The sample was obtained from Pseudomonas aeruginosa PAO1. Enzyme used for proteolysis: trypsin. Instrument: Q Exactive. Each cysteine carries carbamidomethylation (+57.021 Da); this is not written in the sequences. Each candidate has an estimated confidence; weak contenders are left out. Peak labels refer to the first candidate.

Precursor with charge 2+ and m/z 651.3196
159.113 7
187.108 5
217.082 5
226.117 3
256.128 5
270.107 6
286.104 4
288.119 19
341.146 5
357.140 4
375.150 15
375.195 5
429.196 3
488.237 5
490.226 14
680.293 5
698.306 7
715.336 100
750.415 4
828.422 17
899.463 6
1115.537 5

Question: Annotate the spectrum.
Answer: 715.34 -> y6, 288.12 -> int(SEA), 828.42 -> y7, 375.15 -> int(SSEA), 490.23 -> y4, 698.31 -> y6-NH3, 159.11 -> a2, 899.46 -> y8, 270.11 -> int(SEA-H2O), 341.15 -> int(PQD), 256.13 -> b3-H2O, 187.11 -> b2, 217.08 -> int(SE), 1115.54 -> y10, 375.20 -> y3, 226.12 -> int(PQ)

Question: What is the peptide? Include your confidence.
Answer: VSSEALPQDNNK
ID confidence: confident, 99%